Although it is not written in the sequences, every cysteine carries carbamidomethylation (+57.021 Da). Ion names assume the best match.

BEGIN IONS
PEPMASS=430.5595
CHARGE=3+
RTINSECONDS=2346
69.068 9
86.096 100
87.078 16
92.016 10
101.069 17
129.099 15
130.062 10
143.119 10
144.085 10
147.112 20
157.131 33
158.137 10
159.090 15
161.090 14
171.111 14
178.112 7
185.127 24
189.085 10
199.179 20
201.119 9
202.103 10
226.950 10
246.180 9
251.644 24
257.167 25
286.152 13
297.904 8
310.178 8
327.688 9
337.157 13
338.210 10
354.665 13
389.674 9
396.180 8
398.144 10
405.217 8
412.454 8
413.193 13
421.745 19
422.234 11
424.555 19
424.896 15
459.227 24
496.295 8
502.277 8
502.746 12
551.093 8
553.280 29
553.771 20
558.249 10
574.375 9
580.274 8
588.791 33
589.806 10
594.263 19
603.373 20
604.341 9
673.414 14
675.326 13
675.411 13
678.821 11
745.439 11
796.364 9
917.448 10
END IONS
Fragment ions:
y1 +K	147.112
y2 +Y	310.178
y7	917.448
y7++	459.227
y8++ +S	502.746
y9++ +T	553.280
y10++ +A	588.791
b2 +IA	185.127
y10-NH3++	580.274
a2	157.131
parent-H2O+++	424.555
internal HME	398.144
immonium L/I	86.096
Possible peptides:
1) IATSPIHMEYK: 0.98
Elemental formula: C58H92N14O17S; Precursor mass error: +6.3 ppm; Explained intensity: 35%; Backbone bonds with an ion: 6 of 10; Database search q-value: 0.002; Specificity: one end was not made by the enzyme

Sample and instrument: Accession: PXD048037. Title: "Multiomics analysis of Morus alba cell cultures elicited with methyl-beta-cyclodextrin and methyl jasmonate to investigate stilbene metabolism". The biological material was derived from Morus alba. The sample: material: suspension culture cells; extract: total protein, phenol extraction, tryptic digest; time: 72 h. The digestion used trypsin. The instrument was 6550 iFunnel Q-TOF LC/MS, and the fragmentation method was CID.